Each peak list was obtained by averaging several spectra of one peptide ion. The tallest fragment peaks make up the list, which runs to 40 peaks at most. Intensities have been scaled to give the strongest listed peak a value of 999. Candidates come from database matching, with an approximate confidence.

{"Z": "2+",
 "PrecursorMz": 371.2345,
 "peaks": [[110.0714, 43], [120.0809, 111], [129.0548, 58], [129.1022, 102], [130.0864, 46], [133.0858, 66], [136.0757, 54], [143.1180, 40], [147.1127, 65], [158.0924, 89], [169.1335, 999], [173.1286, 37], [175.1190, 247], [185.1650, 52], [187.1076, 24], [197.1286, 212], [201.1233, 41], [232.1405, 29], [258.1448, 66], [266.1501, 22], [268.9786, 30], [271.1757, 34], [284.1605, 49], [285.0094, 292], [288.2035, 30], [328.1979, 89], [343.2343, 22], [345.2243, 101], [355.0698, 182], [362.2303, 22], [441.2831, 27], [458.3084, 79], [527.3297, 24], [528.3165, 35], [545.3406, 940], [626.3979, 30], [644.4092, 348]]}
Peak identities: a2 at 169.13; y5 at 545.34; y6 at 644.41; y1 at 175.12; b2 at 197.13; y3 at 345.22; y3-17 at 328.20; y1-17 at 158.09; y4 at 458.31; internal-SLG at 258.14; b3 at 284.16; internal-SL at 201.12; internal-SL-28 at 173.13; y5-17 at 528.32; y2-17 at 271.18; y2 at 288.20; y6-18 at 626.40; y4-17 at 441.28; internal-VS at 187.11; y5-18 at 527.33; b3-18 at 266.15; prec-18^2 at 362.23
Top hit: PVSLGLR
Confidence: secure, 99%
Other possibilities: none
Modified residues: none
Elemental formula: C33H60N10O9
Theoretical neutral mass: 740.4545 Da
Intensity explained: 75%
Backbone bonds with an ion: 6 of 6
Organism: Escherichia coli

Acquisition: Source species: Escherichia coli. For these spectra the fragmentation method was HCD.